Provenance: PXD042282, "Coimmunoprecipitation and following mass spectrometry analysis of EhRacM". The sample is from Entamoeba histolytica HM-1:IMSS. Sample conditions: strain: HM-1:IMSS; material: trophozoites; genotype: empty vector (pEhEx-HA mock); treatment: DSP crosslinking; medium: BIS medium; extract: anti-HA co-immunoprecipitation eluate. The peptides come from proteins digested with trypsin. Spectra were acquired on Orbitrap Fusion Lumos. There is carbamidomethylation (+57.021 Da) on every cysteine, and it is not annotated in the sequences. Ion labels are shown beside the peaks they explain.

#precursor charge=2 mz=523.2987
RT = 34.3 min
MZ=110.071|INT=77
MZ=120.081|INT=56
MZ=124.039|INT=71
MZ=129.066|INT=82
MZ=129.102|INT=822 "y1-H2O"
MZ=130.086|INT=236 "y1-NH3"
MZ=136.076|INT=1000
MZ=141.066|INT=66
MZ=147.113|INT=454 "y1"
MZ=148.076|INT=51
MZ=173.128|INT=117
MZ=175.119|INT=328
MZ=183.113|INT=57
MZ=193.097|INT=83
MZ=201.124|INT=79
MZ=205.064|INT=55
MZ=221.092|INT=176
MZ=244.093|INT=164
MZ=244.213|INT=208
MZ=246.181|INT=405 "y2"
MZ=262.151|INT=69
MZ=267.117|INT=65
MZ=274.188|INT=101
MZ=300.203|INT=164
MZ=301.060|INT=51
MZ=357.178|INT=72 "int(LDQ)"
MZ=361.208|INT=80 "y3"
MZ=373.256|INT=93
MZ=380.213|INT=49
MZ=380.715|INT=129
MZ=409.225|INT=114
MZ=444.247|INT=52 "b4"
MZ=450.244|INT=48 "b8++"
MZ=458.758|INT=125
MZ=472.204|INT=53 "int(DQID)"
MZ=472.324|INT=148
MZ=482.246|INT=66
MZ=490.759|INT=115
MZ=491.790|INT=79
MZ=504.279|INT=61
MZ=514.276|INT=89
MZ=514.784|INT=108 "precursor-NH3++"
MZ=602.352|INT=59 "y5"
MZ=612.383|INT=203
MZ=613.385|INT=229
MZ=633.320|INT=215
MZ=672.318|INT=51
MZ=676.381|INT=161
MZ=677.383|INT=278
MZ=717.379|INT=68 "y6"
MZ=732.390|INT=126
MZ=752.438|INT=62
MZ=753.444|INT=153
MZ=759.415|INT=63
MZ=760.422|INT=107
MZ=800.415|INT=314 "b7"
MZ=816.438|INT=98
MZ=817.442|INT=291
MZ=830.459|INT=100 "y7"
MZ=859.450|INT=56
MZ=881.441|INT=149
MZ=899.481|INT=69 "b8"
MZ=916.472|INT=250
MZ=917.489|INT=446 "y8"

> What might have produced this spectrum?
KSLDQIDVK (prob. 0.99)

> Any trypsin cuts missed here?
Missed sites: 1, after K1.

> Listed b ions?
b4, b7 and b8.